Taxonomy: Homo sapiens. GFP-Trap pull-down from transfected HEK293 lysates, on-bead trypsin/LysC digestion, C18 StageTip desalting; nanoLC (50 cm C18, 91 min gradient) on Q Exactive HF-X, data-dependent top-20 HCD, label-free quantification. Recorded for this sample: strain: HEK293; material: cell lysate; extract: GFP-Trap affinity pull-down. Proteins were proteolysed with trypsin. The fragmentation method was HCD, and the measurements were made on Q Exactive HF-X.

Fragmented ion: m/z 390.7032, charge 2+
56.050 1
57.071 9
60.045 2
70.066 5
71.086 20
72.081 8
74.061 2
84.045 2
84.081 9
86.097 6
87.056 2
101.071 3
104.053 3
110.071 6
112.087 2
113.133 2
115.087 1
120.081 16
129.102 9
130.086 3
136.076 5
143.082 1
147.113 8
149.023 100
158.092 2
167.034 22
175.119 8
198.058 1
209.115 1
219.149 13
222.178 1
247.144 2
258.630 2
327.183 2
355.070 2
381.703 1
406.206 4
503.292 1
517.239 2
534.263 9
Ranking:
- FVQSSGR (0.85)
PTMs: none; Molecular formula: C33H53N11O11; Error: -1.0 ppm; Bond coverage: 3 of 6; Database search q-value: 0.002; Protein match: Centrosomal protein of 170 kDa (CEP170, Q5SW79); Position in protein: 1008-1014; Species: Homo sapiens
Labelled peaks: 175.119 is y1 | 406.206 is y4 | 534.263 is y5 | 247.144 is b2 | 158.092 is y1-NH3 | 517.239 is y5-NH3 | 258.630 is y5-H2O^2+ | 219.149 is a2 | 381.703 is prec-H2O^2+ | 60.045 is S immonium | 72.081 is V immonium | 84.045 is Q-NH3 immonium | 101.071 is Q immonium | 112.087 is R-NH3 immonium | 120.081 is F immonium